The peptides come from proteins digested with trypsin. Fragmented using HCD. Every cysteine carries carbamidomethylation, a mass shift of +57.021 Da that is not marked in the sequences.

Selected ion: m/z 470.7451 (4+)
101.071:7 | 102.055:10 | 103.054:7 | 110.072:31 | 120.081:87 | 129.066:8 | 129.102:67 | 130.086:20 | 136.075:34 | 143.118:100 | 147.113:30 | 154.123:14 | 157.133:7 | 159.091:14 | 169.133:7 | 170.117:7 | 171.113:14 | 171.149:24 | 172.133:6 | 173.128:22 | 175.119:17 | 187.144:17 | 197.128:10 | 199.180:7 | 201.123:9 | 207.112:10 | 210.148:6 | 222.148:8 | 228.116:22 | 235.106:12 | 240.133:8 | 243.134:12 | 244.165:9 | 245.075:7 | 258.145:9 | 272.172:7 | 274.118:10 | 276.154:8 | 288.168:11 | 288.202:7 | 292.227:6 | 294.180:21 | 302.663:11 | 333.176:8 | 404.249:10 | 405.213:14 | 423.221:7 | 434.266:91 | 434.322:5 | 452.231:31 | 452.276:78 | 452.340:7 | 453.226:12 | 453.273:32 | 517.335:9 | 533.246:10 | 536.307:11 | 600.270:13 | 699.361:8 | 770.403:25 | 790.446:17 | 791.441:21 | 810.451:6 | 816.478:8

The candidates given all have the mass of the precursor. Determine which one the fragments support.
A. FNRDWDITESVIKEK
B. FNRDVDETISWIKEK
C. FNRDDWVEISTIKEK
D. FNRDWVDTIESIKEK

Choose B, FNRDVDETISWIKEK. Looking at matched b and y ions, we get 5 for A, 7 for B, 5 for C and 5 for D.

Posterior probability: 0.99
Peak annotations:
102.055: Imm-E
120.081: Imm-F
129.102: y1-H2O
130.086: y1-NH3
147.113: y1
159.091: Imm-W
258.145: y2-H2O
276.154: y2
404.249: y3
452.276: y7 2+
517.335: y4
533.246: b4
790.446: y6